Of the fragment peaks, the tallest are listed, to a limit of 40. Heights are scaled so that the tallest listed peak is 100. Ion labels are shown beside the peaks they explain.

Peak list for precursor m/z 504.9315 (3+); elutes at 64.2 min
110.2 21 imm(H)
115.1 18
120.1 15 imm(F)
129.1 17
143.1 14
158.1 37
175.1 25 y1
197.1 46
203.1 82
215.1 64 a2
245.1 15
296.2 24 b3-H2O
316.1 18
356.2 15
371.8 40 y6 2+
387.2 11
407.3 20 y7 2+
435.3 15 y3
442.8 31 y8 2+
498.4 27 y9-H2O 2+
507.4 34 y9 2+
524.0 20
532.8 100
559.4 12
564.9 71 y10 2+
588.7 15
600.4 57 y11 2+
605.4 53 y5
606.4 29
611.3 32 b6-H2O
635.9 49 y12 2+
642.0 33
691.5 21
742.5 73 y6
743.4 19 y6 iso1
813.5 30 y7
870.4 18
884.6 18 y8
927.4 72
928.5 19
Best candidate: EIAADEAAHVAFLR
Confidence in the match: high
Also possible: -
Modifications: none | Formula: C67H105N19O21 | Calculated mass: 1511.7732 Da | Error: -0.4 ppm | Share of listed intensity explained: 54% | Bond coverage: 10 of 13 | Neutral mass: 1511.773 Da

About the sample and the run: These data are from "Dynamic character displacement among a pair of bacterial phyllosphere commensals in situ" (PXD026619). The study covers Rhizobium sp. Leaf68 and Sphingomonas sp. Leaf257. Digestion protease: trypsin. Instrument and fragmentation method: Orbitrap Fusion, HCD. Fragment masses are of low resolution, good to about 0.5 m/z.